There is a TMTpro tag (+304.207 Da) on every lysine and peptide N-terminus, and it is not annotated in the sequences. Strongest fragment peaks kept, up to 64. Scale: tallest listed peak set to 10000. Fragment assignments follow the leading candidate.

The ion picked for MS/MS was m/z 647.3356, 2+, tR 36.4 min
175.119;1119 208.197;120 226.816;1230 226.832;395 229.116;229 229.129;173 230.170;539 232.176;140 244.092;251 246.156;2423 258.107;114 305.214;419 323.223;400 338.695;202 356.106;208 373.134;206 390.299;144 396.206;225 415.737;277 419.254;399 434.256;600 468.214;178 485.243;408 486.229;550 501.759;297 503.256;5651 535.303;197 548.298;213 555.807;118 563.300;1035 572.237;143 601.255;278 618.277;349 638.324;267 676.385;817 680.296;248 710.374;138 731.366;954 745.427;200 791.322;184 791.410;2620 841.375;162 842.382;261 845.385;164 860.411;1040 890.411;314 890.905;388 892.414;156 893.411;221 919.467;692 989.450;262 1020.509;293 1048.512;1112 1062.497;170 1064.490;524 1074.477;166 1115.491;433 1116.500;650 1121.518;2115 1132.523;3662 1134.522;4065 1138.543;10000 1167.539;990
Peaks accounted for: 175.119 = y1+ | 229.129 = y2-NH3+ | 246.156 = y2+ | 305.214 = intact tag | 373.134 = DQE internal | 434.256 = b1+ | 485.243 = y4-H2O+ | 486.229 = y4-NH3+ | 503.256 = y4+ | 535.303 = a2+ | 563.300 = b2+ | 601.255 = y5-NH3+ | 618.277 = y5+ | 638.324 = prec-H2O++ | 676.385 = b3+ | 731.366 = y6+ | 791.410 = b4+ | 860.411 = y7+ | 919.467 = b5+ | 1020.509 = a6+ | 1048.512 = b6+
Best match: EELDQEAR
How sure: confident, 99%
Could also be: none
Chemical formula: C47[13C]7H89N13[15N]2O21
Mass error: +2.6 ppm
Cleavages seen: 7 of 7

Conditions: Proteolysis was carried out with trypsin. The instrument used was Orbitrap Fusion Lumos.